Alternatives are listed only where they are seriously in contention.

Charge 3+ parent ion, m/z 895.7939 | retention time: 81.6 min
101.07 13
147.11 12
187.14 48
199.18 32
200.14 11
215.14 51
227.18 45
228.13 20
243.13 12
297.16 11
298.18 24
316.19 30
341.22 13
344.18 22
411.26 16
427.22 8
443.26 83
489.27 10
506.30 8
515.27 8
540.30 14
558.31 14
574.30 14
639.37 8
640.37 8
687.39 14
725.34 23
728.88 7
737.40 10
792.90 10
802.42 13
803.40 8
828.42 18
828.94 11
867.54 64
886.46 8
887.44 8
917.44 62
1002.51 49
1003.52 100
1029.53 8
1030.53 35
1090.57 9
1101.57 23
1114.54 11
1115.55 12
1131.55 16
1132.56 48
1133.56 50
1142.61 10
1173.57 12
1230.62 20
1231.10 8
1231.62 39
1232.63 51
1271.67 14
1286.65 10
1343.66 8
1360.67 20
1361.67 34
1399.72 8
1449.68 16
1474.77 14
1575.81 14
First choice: LLIEM[Oxidation]EQRLEQGQAIDDLMPAQK [0.99]
Modified residues: oxidation on M5
Formula: C114H193N31O39S2
Explained intensity: 32%
Bonds covered: 15 of 22
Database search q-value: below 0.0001
From protein: Creatine kinase B-type (Ckb, Q04447)
Observed mass: 2684.360 Da
Order taken from the database: E4-R8, P20-Q22
Marked peaks: 147.11 is y1, 443.26 is y4, 574.30 is y5, 687.39 is y6, 802.42 is y7, 917.44 is y8, 1030.53 is y9, 1101.57 is y10, 1286.65 is y12, 1173.57 is y20++, 227.18 is b2, 1029.53 is b8, 515.27 is b8++, 1142.61 is b9, 1271.67 is b10, 1399.72 is b11, 728.88 is b12++, 792.90 is b13++, 828.42 is b14++, 199.18 is a2, 297.16 is int(PAQ), 101.07 is Q immonium
Further peaks fit a co-eluting peptide: TITLEVEPSDTIENVK, 2+, precursor 894.47. Ions: 215.14 is b2, 316.19 is b3, 489.27 is y4, 558.31 is b5, 1002.51 is y9, 1131.55 is y10, 1230.62 is y11

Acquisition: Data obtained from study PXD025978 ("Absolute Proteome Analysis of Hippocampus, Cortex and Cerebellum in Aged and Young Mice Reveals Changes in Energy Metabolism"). Material from Mus musculus was analysed. Sample details: strain: C57BL/10J; extract: SDS lysate, MED FASP LysC and trypsin digest. The protein sample was treated with trypsin for digestion. Note that the data were acquired on Q Exactive HF with HCD fragmentation.